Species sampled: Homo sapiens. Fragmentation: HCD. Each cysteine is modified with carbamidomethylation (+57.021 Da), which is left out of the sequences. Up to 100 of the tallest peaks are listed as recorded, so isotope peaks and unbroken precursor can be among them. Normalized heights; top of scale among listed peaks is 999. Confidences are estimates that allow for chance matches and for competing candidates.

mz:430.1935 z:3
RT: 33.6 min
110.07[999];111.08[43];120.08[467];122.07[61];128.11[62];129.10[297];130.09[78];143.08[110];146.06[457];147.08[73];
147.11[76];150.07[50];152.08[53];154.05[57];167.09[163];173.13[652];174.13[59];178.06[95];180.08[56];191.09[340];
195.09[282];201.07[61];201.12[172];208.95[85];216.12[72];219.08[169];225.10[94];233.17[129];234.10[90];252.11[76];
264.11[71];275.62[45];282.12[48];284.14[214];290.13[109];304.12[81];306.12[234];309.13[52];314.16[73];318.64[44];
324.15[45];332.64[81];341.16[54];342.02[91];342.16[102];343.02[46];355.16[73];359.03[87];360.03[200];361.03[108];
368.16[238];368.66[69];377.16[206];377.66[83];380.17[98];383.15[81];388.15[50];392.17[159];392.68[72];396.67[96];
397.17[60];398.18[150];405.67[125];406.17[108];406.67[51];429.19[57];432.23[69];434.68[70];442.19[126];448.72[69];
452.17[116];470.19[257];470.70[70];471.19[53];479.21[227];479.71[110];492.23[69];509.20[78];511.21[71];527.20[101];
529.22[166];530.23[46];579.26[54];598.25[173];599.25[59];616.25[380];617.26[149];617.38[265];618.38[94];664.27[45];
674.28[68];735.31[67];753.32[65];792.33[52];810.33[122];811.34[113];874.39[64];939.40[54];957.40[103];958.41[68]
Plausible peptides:
#1 MSIFGHSMGGHGA | 99%
Modifications: none
Chemical formula: C54H81N17O16S2
Monoisotopic mass: 1287.5489 Da
Matched intensity: 60%
Bond coverage: 11 of 12
Protein: S-formylglutathione hydrolase (ESD, P10768)
Measured neutral mass: 1287.559 Da
Residues whose order the peaks leave open: G12-A13
Labelled peaks:
- imm H, 110.07
- SI-CO internal, 173.13
- imm F, 120.08
- y7, 616.25
- a2, 191.09
- GH internal, 195.09
- y8-H2O++, 368.16
- y10++, 479.21
- y3, 284.14
- y8++, 377.16
- y7-H2O, 598.25
- SI internal, 201.12
- b2, 219.08
- y6, 529.22
- GH-CO internal, 167.09
- y5, 398.18
- y7 iso1, 617.26
- y9++, 405.67
- y9, 810.33
- y9 iso1, 811.34
- y10++ iso1, 479.71
- y9++ iso1, 406.17
- y10, 957.40
- FGH internal, 342.16
- y9-H2O++, 396.67
- HS internal, 225.10
- y8++ iso1, 377.66
- MGGH internal, 383.15
- GGH internal, 252.11
- y2, 147.08
- b3-H2O, 314.16
- GHS-H2O internal, 264.11
- y8-H2O++ iso1, 368.66
- y10 iso1, 958.41
- y8-H2O, 735.31
- y8, 753.32
- b2-H2O, 201.07
- y9-H2O++ iso1, 397.17
- y7-H2O iso1, 599.25
- SI-CO internal iso1, 174.13
- FGHS internal, 429.19
- y4, 341.16
- y12++, 579.26
- y10-H2O, 939.40
- GGHG internal, 309.13
- y9-H2O, 792.33
- y9++ iso2, 406.67
- GHS internal, 282.12
- y6 iso1, 530.23
- imm H iso1, 111.08